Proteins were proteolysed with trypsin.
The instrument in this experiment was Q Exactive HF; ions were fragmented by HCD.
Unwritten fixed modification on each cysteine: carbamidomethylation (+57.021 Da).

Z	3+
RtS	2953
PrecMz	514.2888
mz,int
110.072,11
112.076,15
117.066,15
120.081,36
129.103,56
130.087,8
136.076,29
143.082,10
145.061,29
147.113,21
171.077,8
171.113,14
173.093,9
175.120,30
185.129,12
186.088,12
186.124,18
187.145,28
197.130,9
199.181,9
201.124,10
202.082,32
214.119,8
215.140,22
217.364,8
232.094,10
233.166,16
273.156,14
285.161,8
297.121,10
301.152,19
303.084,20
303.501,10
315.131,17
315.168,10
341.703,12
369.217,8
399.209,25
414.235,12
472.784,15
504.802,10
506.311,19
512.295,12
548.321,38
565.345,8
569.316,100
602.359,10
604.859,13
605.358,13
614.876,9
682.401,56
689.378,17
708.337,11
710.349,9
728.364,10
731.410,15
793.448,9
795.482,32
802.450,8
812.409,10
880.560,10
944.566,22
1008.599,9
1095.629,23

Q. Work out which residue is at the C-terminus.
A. R = arginine.

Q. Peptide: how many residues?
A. The peptide is 16 residues long.

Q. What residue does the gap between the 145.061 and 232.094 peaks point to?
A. With a residue mass of 87.032, serine (S) matches the gap of 87.033.

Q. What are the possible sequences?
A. {"SGSTISGGVLLGLSHR": "99%"}

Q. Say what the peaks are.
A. 175.12 -> y1; 399.21 -> y3; 512.30 -> y4; 569.32 -> y5; 285.16 -> y5²⁺; 682.40 -> y6; 341.70 -> y6²⁺; 795.48 -> y7; 1008.60 -> y10; 504.80 -> y10²⁺; 1095.63 -> y11; 548.32 -> y11²⁺; 604.86 -> y12²⁺; 145.06 -> b2; 232.09 -> b3; 315.13 -> b4-H2O; 728.36 -> b9-H2O; 117.07 -> a2; 171.11 -> LG internal; 187.15 -> TI-CO internal; 197.13 -> TI-H2O internal; 201.12 -> IS internal; 202.08 -> SGG internal; 214.12 -> GGV internal; 215.14 -> TI internal; 301.15 -> SGGV internal; 315.17 -> ISGG internal; 110.07 -> immonium H; 605.36 -> y12²⁺+i

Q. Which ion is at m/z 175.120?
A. Peak m/z 175.120 -> y1: the last residue (R), charge 1+.

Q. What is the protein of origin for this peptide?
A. Undecaprenyl-diphosphatase (uppP, A0ABT6TT93, Cohnella hashimotonis), residues 192 to 207.